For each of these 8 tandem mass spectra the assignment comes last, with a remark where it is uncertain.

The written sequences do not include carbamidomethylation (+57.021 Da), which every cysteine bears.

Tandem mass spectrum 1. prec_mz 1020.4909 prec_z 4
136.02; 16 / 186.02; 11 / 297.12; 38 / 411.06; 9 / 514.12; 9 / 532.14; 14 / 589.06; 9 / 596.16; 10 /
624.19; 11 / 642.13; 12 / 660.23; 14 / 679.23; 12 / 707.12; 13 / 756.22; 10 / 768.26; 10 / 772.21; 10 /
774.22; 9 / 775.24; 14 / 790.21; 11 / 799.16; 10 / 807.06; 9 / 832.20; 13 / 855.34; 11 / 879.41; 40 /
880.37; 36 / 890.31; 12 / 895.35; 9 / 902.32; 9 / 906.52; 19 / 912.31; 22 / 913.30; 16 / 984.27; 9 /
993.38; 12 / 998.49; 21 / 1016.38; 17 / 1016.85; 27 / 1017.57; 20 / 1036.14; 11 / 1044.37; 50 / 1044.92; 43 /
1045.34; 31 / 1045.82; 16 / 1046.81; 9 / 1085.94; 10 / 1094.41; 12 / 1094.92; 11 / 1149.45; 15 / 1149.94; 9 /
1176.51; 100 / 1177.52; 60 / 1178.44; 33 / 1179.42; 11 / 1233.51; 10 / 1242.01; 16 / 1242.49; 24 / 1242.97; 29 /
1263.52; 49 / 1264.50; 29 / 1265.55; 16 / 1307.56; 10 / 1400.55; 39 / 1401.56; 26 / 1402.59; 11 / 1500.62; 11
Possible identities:
- SNNETLMQLTDADYPAQVGPGVYDVHSPSIPTTEYLR	0.90
Mods: none
Precursor error: +1.9 ppm
Share of listed intensity explained: 40%
Source protein: 5-methyltetrahydropteroyltriglutamate--homocysteine methyltransferase (metE, Q117R7)
Identified fragments: Y immonium (136.02), b6-NH3 (642.13), b7-H2O (772.21), b7 (790.21), y7 (879.41), a8 (890.31), y19 2+ (1044.37), y20 2+ (1094.41), y10 (1176.51), y10 iso1 (1177.52), y23 2+ (1242.49), y11 (1263.52), y11 iso1 (1264.50), y12 (1400.55), y12 iso1 (1401.56), b28 2+ (1500.62)

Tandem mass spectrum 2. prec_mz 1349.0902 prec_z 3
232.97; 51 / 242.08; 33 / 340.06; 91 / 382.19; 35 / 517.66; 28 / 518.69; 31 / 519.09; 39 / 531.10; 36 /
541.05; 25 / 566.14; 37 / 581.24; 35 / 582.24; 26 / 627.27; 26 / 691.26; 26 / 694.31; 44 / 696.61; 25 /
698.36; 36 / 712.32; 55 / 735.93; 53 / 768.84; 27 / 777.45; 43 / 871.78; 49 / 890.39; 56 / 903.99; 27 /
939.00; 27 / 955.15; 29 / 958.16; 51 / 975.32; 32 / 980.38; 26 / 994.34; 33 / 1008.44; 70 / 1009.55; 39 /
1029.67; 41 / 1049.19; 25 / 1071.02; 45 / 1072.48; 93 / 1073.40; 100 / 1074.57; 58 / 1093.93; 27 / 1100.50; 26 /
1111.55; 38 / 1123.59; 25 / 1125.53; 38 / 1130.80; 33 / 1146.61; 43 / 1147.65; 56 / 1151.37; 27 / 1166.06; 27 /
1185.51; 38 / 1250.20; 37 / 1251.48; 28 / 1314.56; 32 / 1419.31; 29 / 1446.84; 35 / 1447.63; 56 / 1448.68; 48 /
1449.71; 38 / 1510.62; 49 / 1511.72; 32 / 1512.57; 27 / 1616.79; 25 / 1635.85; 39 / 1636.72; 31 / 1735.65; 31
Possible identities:
- FIPLEIKPLGLGQPIIYNQIVSTPVELPNVAGAIGM(+15.99)AR	0.60
Identified fragments: a2 (232.97), b3-H2O (340.06), y7 (691.26), y10 (975.32), y11 (1072.48), y32 3+ (1111.55), y12 (1185.51), y13 (1314.56), y15 (1510.62), y15 iso1 (1511.72), b15 (1616.79)

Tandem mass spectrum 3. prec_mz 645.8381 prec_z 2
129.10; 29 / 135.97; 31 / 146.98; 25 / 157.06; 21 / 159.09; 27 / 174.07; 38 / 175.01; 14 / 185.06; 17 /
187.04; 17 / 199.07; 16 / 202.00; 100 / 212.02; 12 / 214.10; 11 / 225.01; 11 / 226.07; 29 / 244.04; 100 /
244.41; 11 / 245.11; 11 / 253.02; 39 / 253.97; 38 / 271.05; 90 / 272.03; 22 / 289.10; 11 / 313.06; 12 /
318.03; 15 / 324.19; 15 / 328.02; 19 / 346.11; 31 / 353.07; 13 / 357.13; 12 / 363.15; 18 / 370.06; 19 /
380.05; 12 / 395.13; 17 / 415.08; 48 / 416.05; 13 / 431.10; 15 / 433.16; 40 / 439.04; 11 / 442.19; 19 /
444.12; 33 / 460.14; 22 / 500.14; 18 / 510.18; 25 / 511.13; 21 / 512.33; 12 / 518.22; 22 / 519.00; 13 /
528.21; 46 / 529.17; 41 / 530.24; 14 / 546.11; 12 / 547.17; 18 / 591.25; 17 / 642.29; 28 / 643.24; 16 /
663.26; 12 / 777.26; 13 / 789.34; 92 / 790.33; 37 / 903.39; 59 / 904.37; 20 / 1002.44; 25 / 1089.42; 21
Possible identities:
- NSSVNPTFSIPK	0.99
Mods: none
Precursor error: +0.1 ppm
Share of listed intensity explained: 46%
Source protein: Cryptochrome DASH (Tery_4538, Q10W56)
Identified fragments: y1-H2O (129.10), y1 (146.98), a2 (174.07), b2 (202.00), y2-H2O (226.07), y2 (244.04), b3-H2O (271.05), b3 (289.10), y3 (357.13), b4-H2O (370.06), y7 2+ (395.13), y4 (444.12), y5 (591.25), y7 (789.34), y7 iso1 (790.33), y8 (903.39), y8 iso1 (904.37), y9 (1002.44), y10 (1089.42)

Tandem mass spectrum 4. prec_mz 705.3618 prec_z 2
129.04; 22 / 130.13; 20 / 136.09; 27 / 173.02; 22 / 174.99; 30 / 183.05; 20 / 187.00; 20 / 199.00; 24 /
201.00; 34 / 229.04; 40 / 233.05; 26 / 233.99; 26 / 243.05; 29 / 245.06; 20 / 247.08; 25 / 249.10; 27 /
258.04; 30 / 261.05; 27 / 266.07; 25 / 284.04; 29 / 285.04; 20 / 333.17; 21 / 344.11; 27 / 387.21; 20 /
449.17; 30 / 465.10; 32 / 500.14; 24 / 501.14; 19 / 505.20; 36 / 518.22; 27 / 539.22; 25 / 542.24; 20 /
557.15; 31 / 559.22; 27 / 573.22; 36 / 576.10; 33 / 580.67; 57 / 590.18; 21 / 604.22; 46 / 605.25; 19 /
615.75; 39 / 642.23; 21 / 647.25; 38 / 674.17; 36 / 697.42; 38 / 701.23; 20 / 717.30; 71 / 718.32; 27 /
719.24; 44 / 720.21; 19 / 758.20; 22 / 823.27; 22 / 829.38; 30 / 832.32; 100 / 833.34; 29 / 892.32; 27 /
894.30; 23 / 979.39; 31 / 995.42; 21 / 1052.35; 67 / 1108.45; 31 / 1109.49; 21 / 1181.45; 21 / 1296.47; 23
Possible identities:
- STIEFIEQEVSK	0.85
Mods: none
Precursor error: +0.3 ppm
Share of listed intensity explained: 20%
Source protein: LOG family protein (Tery_0447, Q119B8)
Identified fragments: y1-H2O (129.04), b3-H2O (284.04), y3 (333.17), y5 (590.18), y6-H2O (701.23), y6 (719.24), y6 iso1 (720.21), y7 (832.32), y7 iso1 (833.34), y8 (979.39), y9 (1108.45), y9 iso1 (1109.49)

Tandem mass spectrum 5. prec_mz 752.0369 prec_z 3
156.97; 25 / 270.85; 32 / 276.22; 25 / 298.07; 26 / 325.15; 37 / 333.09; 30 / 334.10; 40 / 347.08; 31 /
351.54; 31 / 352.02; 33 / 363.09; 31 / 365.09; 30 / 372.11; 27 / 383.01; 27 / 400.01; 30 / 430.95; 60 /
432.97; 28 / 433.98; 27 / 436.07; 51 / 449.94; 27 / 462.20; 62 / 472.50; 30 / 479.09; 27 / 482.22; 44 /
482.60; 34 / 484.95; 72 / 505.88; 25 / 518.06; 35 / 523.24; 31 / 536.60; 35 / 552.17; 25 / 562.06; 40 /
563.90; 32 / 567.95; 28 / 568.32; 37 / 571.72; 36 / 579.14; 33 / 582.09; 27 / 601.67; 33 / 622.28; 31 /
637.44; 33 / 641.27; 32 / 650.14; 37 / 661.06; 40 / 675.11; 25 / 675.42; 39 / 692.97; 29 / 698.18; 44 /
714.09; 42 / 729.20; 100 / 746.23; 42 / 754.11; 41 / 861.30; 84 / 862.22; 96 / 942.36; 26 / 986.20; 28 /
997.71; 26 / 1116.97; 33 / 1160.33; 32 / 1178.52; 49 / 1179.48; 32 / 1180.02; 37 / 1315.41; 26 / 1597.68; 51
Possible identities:
- M(+15.99)WNPIAYALGFIDADNISAR	0.90
Mods: oxidation on M1
Precursor error: +0.0 ppm
Share of listed intensity explained: 19%
Source protein: 9,9'-di-cis-zeta-carotene desaturase (Tery_3954, Q10XP3)
Identified fragments: y1-H2O (156.97), y3 (333.09), b2 (334.10), y10-H2O 2+ (552.17), b11 2+ or b5-NH3 (641.27), y6 (675.42), b6 (729.20), y8 (861.30), y11 (1178.52), y11 iso1 (1179.48)

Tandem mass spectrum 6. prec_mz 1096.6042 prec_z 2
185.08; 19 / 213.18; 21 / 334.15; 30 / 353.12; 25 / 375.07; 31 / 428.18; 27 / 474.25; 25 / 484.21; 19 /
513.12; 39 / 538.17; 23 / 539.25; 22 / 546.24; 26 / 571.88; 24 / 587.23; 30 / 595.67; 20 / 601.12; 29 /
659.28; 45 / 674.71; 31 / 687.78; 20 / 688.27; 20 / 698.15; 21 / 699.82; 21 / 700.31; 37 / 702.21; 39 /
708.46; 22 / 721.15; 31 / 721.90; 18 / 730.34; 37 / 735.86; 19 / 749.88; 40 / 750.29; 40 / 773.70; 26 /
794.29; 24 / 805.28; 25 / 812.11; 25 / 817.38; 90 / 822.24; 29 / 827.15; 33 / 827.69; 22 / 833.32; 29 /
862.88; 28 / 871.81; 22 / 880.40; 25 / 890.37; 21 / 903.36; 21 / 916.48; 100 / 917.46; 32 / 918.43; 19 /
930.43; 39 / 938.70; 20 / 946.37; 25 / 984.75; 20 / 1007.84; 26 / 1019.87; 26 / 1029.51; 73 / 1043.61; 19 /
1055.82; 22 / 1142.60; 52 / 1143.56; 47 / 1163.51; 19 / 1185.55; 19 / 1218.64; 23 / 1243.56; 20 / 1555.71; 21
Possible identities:
- VPHVLLQEILTDTGVGSMIVA	0.99
Mods: none
Precursor error: +0.7 ppm
Share of listed intensity explained: 26%
Source protein: Acetylglutamate kinase (argB, Q116Q9)
Identified fragments: b3 (334.15), b5 (546.24), b10 2+ (571.88), b6 (659.28), b13 2+ (730.34), b17 2+ (880.40), b8 (916.48), b8 iso1 (917.46), b9 (1029.51), b10 (1142.60), y12 (1163.51), b11 (1243.56)

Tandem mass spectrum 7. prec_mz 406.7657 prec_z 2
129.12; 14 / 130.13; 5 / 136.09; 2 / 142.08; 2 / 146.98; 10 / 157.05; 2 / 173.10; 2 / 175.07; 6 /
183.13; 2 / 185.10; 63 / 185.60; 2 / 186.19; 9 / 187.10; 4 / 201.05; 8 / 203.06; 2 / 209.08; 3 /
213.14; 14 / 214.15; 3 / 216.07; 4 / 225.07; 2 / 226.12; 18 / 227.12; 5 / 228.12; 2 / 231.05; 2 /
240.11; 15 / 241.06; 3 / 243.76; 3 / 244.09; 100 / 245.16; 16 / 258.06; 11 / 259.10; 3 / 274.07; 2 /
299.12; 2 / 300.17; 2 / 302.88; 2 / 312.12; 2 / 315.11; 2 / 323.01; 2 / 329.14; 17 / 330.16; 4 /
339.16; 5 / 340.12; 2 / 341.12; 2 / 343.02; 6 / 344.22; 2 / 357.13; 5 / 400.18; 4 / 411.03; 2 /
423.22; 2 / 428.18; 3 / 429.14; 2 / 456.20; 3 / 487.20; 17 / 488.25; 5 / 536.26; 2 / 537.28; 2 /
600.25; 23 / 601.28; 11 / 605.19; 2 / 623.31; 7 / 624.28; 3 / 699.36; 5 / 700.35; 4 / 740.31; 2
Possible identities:
- IVISGVPK	0.60
- LVLSGVPK	0.40
Identified fragments under the best match: y1-H2O (129.12), y1 (146.98), a2 (185.10), y4 2+ (201.05), b2 (213.14), y2-H2O (226.12), y2 (244.09), y3 (343.02), y4 (400.18), y5 (487.20), y5 iso1 (488.25), y6 (600.25), y6 iso1 (601.28), y7 (699.36)

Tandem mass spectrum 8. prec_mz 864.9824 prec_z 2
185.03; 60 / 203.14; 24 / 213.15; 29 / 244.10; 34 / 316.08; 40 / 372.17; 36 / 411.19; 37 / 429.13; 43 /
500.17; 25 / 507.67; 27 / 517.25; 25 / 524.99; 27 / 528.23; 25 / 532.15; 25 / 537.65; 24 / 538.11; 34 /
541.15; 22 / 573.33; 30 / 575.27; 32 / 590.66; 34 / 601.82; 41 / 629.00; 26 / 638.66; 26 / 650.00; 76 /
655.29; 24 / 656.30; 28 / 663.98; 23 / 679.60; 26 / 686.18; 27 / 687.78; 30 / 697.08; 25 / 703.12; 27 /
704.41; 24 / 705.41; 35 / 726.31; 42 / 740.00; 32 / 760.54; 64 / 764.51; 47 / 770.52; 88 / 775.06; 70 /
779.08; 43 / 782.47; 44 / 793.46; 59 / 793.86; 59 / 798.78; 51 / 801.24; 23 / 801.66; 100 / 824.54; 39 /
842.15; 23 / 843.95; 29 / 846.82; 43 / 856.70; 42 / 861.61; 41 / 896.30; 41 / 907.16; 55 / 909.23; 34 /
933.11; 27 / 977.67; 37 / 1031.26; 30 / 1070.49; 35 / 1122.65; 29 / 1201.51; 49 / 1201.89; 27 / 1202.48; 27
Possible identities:
- IVSEVMSSNPITVKPK	0.99
Mods: none
Precursor error: +0.6 ppm
Share of listed intensity explained: 19%
Source protein: Putative signal transduction protein with CBS domains (Tery_2240, Q112V5)
Identified fragments: a2 (185.03), b2 (213.15), y2 (244.10), y3 (372.17), b4-H2O (411.19), b4 (429.13), a5 (500.17), b5 (528.23), y7 (782.47), y8 (896.30), y10 (1070.49), y11 (1201.51)

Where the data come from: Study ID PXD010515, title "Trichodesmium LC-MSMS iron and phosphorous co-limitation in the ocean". Species: Trichodesmium erythraeum IMS101. Experimental condition: strain: IMS101. Protease for the digest: trypsin. Instrument of acquisition: Orbitrap Fusion. Low-resolution MS/MS; allow 0.5 m/z on fragment masses.